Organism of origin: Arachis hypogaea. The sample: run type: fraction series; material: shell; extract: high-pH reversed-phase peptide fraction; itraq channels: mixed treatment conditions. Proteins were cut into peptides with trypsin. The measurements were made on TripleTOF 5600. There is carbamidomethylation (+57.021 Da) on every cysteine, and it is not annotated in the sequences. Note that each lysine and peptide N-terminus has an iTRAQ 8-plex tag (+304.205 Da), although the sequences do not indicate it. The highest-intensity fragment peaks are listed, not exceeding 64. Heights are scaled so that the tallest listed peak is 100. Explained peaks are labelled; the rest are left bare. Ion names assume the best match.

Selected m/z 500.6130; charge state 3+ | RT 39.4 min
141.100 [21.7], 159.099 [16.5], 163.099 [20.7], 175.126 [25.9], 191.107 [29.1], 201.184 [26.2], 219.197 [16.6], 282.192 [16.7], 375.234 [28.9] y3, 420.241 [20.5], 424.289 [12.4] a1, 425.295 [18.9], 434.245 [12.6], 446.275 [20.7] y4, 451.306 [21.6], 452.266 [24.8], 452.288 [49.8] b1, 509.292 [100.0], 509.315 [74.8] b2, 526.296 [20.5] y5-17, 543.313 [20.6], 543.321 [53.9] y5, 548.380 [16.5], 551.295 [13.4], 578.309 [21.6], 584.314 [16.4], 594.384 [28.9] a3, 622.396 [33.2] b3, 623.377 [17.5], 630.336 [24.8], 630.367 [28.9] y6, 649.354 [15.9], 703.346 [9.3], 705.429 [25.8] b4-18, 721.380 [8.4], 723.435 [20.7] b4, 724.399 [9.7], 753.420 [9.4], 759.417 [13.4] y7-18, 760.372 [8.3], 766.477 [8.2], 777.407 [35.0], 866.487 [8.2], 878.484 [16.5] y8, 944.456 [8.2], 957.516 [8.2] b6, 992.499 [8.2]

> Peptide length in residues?
The peptide is 11 residues long.

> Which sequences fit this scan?
FGITFSPALSR
ID confidence: very high